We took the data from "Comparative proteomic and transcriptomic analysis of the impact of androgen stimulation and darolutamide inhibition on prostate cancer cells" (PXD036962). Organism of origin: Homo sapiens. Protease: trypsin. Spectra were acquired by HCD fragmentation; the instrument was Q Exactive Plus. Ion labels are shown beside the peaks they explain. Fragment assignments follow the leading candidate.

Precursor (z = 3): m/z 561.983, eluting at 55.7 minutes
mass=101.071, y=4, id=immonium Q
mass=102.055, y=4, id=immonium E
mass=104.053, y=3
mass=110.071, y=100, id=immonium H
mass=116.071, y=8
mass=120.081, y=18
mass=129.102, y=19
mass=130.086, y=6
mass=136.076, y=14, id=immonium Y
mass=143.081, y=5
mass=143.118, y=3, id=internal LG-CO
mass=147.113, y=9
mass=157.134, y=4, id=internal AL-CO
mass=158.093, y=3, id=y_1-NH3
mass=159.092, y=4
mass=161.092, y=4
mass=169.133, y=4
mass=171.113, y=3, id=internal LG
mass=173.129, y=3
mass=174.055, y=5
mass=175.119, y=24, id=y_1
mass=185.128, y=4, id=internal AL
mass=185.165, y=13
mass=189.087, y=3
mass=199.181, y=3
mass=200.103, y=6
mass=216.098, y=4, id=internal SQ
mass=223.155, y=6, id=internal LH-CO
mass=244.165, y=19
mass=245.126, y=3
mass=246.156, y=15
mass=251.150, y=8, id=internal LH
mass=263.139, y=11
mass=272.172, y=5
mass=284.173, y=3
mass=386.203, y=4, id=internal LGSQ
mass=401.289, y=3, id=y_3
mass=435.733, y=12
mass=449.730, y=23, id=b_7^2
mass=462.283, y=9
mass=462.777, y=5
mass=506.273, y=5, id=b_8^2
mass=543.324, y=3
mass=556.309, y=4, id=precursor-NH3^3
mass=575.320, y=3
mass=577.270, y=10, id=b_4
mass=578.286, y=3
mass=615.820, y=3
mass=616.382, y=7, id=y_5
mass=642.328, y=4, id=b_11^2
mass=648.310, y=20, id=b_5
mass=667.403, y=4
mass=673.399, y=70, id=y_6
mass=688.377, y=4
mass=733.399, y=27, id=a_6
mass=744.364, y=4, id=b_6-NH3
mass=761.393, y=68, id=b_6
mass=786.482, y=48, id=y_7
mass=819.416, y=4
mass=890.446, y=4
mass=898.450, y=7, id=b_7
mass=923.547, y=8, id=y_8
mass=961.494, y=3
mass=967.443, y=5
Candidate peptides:
1. RYQEALHLGSQLLR: firm
Bonds covered: 8 of 13; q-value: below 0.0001; Protein match: 26S proteasome non-ATPase regulatory subunit 11 (PSMD11, O00231); Species: Homo sapiens